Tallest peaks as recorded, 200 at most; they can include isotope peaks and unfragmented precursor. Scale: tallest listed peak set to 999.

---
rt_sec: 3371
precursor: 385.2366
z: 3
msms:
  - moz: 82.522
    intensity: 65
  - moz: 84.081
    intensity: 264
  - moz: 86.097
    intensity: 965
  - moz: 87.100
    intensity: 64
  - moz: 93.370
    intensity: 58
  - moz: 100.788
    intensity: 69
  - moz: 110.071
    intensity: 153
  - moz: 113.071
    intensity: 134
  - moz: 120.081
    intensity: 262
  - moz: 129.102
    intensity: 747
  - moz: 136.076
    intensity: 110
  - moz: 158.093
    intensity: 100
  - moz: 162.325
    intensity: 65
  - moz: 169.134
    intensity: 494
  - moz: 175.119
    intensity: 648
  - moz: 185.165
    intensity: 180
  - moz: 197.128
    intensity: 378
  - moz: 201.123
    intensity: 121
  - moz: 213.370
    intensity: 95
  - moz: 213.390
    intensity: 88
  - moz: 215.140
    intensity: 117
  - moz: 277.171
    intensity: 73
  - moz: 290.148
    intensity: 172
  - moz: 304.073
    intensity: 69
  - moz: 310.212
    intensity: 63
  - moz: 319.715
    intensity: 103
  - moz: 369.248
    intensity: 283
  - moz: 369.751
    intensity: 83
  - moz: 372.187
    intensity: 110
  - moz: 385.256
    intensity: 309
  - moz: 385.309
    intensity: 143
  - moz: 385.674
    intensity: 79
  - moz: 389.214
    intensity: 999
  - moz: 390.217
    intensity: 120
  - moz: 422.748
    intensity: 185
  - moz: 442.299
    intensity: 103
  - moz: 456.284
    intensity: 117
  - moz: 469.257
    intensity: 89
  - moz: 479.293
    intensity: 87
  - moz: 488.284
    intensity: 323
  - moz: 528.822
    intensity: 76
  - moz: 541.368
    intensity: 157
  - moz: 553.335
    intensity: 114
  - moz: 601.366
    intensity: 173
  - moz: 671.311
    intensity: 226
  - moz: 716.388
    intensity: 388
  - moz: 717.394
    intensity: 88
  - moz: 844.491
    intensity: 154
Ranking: {"PVIKDLVVDR": "near certain, 99%"}
Molecular formula: C52H92N14O15; Intensity explained: 61%; Bonds covered: 9 of 9; Observed mass: 1152.688 Da; Order not shown by the fragments: none
Peak labels:
* 84.08 = immonium K-NH3
* 86.10 = immonium L/I
* 87.10 = immonium L/I isotope
* 158.09 = y1-NH3
* 169.13 = a2
* 175.12 = y1
* 197.13 = b2
* 277.17 = b5²⁺
* 290.15 = y2
* 310.21 = b3
* 372.19 = y3-NH3
* 389.21 = y3
* 390.22 = y3 isotope
* 422.75 = y7²⁺
* 456.28 = VIKD internal
* 479.29 = y8²⁺
* 488.28 = y4
* 528.82 = y9²⁺
* 553.34 = b5
* 601.37 = y5
* 716.39 = y6
* 717.39 = y6 isotope
* 844.49 = y7

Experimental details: The sample was sourced from Maribacter sp. MAR_2009_72. The sample: strain: MAR_2009_72 (DSM 29384); material: cells; medium: HaHa_100V with 0.3 g/L casamino acids; treatment: galactose; dose: 2 g/L; time: harvest at OD600 0.25. The proteins underwent trypsin digestion. Instrument: Q Exactive HF; fragmentation: HCD.